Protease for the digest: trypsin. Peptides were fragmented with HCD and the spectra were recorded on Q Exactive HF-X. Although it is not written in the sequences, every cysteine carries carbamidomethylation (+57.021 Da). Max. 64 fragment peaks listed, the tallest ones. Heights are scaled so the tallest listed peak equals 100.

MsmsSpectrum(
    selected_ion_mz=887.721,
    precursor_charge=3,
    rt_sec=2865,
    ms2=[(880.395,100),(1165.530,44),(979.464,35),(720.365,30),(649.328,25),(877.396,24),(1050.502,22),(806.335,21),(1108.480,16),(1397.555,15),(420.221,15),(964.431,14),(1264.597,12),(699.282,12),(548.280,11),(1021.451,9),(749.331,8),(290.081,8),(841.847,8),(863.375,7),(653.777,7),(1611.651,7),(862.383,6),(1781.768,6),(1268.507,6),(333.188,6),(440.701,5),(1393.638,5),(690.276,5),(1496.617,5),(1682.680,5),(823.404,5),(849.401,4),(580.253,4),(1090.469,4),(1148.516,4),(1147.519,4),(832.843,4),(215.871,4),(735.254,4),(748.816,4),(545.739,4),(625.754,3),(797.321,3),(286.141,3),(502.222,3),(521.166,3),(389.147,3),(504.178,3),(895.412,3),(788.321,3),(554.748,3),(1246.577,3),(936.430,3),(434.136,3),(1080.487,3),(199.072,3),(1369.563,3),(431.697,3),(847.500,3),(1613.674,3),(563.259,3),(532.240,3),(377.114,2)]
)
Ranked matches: {"AGYRD[Dehydrated]GFGASGSCEVDAVCATQSGTR": "65%", "AGYRDGFGAS[Dehydrated]GSCEVDAVCATQSGTR": "10%"}
Explained peaks for the first candidate: 333.188 y3; 420.221 y4; 548.280 y5; 649.328 y6; 720.365 y7; 880.395 y8; 440.701 y8²⁺; 979.464 y9; 1050.502 y10; 1165.530 y11; 1264.597 y12; 1393.638 y13; 749.331 b7; 877.396 b9; 964.431 b10; 1021.451 b11; 1108.480 b12; 554.748 b12²⁺; 1268.507 b13; 1397.555 b14; 699.282 b14²⁺; 1496.617 b15; 748.816 b15²⁺; 1611.651 b16; 806.335 b16²⁺; 1682.680 b17; 841.847 b17²⁺; 1781.768 b18; 862.383 y8-H2O; 863.375 y8-NH3; 431.697 y8-H2O²⁺; 1147.519 y11-H2O; 1246.577 y12-H2O; 502.222 b11-H2O²⁺; 1090.469 b12-H2O; 545.739 b12-H2O²⁺; 625.754 b13-H2O²⁺; 690.276 b14-H2O²⁺; 797.321 b16-H2O²⁺; 832.843 b17-H2O²⁺; 849.401 a9; 936.430 a10; 1080.487 a12; 1369.563 a14; 286.141 int. VDA; 290.081 int. CE; 377.114 int. SCE; 389.147 int. CEV; 434.136 int. GSCE; 504.178 int. CEVD; 1148.516 y11-H2O 13C